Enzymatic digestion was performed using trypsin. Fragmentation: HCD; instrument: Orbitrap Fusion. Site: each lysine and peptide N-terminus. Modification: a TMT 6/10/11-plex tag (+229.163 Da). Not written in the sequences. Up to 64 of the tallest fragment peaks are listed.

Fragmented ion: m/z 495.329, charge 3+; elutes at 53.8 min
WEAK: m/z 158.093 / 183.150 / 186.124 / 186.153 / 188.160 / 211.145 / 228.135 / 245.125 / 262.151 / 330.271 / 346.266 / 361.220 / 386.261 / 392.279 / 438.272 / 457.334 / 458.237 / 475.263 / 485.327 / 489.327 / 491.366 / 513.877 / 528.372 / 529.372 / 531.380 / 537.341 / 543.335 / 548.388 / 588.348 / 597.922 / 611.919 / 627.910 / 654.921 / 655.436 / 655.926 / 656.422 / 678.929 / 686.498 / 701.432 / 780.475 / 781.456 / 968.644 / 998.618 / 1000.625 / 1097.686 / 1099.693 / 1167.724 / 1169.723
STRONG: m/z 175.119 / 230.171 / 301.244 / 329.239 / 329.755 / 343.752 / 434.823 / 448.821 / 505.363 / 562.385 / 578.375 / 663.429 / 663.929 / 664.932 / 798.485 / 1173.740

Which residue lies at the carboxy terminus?
Arginine, symbol R.

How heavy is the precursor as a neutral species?
1482.965 Da. Working: subtract the proton mass 1.00728 from the m/z, then multiply by 3.

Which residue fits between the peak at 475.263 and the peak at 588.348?
Gap 113.085: leucine or isoleucine (L/I), residue mass 113.084.

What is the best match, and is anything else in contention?
  VKPLLNVSR - 0.99

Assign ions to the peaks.
  158.093 y1-NH3
  175.119 y1
  183.150 internal PL-CO
  211.145 internal PL
  228.135 internal LN
  230.171 intact tag
  245.125 y2-NH3
  262.151 y2
  301.244 a1
  329.239 b1
  343.752 b2++
  361.220 y3
  392.279 b3++
  438.272 internal PLLN
  448.821 b4++
  458.237 y4-NH3
  475.263 y4
  489.327 prec-H2O+++
  505.363 b5++
  537.341 internal PLLNV
  562.385 b6++
  578.375 y8++
  588.348 y5
  611.919 b7++
  655.436 b8++
  686.498 b2
  701.432 y6
  780.475 y7-H2O
  781.456 y7-NH3
  798.485 y7

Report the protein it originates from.
Myosin heavy chain, muscle (Mhc, P05661), residues 835 to 843 (shared; other genes: 2).

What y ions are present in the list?
y1, y2, y3, y4, y5, y6, y7 and y8.

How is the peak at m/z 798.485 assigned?
That's y7 at m/z 798.485, in other words the last 7 residues (PLLNVSR), charge 1+.